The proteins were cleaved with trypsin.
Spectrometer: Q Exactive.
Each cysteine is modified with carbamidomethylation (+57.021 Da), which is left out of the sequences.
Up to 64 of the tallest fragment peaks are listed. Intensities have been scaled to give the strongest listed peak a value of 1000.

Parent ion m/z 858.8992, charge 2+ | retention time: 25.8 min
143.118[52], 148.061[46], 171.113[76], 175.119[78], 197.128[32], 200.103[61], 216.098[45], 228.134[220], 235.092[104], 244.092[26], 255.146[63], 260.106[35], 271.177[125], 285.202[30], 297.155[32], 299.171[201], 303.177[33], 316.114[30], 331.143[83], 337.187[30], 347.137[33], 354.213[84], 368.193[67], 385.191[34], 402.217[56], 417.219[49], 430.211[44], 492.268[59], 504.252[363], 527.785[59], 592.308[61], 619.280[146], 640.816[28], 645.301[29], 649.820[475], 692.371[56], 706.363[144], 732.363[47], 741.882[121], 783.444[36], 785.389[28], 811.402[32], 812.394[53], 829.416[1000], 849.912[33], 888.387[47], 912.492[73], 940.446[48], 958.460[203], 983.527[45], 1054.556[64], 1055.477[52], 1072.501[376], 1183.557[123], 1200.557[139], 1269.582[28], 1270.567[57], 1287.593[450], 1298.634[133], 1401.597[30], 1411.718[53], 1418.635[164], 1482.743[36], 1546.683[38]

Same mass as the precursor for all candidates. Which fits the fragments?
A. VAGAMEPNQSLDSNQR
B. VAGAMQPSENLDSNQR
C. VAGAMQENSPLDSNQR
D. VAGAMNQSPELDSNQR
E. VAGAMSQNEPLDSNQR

E
Per candidate, the matched b and y ions number 13 for A, 13 for B, 15 for C, 14 for D and 19 for E.

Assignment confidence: 99%
Identified fragments:
- 143.118: a2
- 171.113: b2
- 175.119: y1
- 200.103: internal AGA
- 216.098: internal SQ
- 228.134: b3
- 244.092: internal NE
- 260.106: internal GAM
- 271.177: a4
- 299.171: b4
- 303.177: y2
- 331.143: internal AGAM
- 347.137: internal MSQ
- 402.217: a5
- 417.219: y3
- 430.211: b5
- 504.252: y4
- 619.280: y5
- 645.301: b7
- 732.363: y6
- 811.402: y7-H2O
- 812.394: y7-NH3
- 829.416: y7
- 888.387: b9
- 940.446: y8-H2O
- 958.460: y8
- 1055.477: y9-NH3
- 1072.501: y9
- 1200.557: y10
- 1269.582: y11-H2O
- 1270.567: y11-NH3
- 1287.593: y11
- 1401.597: y12-NH3
- 1418.635: y12
- 1546.683: y14